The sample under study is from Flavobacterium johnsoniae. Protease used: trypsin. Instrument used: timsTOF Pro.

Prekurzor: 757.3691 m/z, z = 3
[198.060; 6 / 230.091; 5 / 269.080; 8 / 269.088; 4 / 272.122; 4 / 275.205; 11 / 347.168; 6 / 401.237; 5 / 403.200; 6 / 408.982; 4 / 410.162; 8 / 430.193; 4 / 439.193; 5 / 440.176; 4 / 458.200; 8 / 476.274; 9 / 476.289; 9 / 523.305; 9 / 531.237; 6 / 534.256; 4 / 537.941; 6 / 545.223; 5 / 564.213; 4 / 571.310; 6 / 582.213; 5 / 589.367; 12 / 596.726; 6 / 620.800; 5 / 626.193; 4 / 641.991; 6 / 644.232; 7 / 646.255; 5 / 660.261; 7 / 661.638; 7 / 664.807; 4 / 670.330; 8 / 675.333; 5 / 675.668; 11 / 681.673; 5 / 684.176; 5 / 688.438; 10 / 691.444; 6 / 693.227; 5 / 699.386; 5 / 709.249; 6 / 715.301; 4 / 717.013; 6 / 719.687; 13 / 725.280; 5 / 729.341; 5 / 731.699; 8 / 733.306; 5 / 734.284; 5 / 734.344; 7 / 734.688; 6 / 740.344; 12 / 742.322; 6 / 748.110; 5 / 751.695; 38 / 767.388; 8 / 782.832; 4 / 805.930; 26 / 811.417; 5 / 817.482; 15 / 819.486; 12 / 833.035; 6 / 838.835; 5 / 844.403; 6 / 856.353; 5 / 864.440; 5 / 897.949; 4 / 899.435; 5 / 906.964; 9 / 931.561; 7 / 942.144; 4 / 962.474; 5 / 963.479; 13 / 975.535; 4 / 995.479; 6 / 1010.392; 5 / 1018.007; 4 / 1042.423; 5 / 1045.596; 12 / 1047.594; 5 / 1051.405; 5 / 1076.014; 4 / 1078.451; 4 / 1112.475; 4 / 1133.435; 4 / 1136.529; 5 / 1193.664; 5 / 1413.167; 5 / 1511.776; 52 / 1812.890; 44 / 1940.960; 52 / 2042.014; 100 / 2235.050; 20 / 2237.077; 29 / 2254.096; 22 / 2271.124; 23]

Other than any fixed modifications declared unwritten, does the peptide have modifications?
Yes, this peptide has deamidation on N8.

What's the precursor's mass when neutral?
2269.085 Da, from (m/z − 1.00728) × 3.

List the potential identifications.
{"NNTQSDVN(+0.98)GFFDIEVISNKK": "90%"}

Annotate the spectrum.
2042.014	y18
1940.960	y17
1511.776	y13
1812.890	y16
751.695	precursor-NH3^3
805.930	y14^2
817.482	y7
1045.596	y9
589.367	y5
275.205	y2
688.438	y6
906.964	y16^2
523.305	y9^2
476.289	y4
458.200	b4
660.261	b6
856.353	b8-H2O
962.474	y17-NH3^2
545.223	b5
1078.451	b10
430.193	int QSDV
897.949	y16-H2O^2

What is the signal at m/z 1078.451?
m/z 1078.451 = b10; the first 10 residues (NNTQSDVNGF), charge 1+.

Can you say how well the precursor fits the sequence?
Calculated m/z 757.3694 implies an error of -0.3 ppm.

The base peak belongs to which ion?
m/z 2042.014 is identified as y18, representing the last 18 residues (TQSDVNGFFDIEVISNKK), charge 1+.

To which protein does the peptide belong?
Outer membrane receptor proteins, mostly Fe transport (SAMN05444388_10399, A0A1M5KK44), residues 48 to 67.